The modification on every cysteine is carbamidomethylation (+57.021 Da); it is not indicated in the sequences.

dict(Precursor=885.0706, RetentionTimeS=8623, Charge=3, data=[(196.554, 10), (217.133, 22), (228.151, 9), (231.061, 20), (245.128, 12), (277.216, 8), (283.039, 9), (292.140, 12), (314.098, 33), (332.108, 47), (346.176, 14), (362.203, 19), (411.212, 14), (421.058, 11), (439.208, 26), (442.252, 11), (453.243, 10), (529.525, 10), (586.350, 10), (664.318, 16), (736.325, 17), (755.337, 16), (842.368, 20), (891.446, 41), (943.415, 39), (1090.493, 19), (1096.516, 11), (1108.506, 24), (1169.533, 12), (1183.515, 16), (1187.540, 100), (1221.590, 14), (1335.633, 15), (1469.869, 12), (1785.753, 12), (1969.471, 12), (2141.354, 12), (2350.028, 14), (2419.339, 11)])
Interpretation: DDTLPGHFPGAINMPFTSFMDASGK (confident)
Mass error: -3.3 ppm | Matched intensity: 66% | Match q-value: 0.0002 | Residues whose order the peaks leave open: L4-H7, F8-A11, F19-D21, A22-K25
Fragment annotation: int(FP-CO) (217.133); b2 (231.061); int(FP) (245.128); int(PGH) (292.140); b3-H2O (314.098); b3 (332.108); int(PFT) (346.176); y4 (362.203); int(PGHF) (439.208); int(PGAIN) (453.243); b7 (736.325); y7 (755.337); y8 (842.368); y9 (943.415); y10 (1090.493); b11 (1108.506); y11-H2O (1169.533); y11 (1187.540); b12 (1221.590); b13 (1335.633)

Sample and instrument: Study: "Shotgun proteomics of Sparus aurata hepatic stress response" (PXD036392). Derived from Sparus aurata. Peptides were produced with trypsin as the protease. Note that the instrument was Q Exactive.